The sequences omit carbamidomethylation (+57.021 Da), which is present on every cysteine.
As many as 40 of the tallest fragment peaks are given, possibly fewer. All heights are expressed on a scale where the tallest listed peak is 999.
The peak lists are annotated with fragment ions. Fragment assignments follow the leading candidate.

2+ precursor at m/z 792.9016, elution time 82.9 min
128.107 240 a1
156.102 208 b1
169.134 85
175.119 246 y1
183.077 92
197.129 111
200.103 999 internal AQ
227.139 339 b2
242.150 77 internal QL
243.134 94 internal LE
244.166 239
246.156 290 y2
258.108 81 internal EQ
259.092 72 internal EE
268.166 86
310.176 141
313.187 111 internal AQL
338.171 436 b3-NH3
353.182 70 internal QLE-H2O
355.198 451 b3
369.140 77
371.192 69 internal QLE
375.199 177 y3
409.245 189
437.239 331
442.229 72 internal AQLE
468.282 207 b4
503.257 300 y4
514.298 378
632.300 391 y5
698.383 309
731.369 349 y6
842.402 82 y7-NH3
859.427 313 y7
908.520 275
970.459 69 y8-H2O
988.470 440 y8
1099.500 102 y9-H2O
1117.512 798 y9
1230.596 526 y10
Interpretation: [+42.0106]-IAQLEEQVEQEAR
Confidence: near certain, 99%
Runners-up: none in contention
Molecular formula: C66H109N19O26
Share of listed intensity explained: 77%
Backbone bonds with an ion: 12 of 12
Order not shown by the fragments: none

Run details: Species: Homo sapiens. Recorded for this sample: clinical group: histologically normal; time: adult; material: gallbladder; extract: basic reversed-phase peptide fractionation; method: basic reversed-phase fractionation, LTQ Orbitrap Elite; fraction: 19. Digested with trypsin. MS/MS fragmentation: HCD.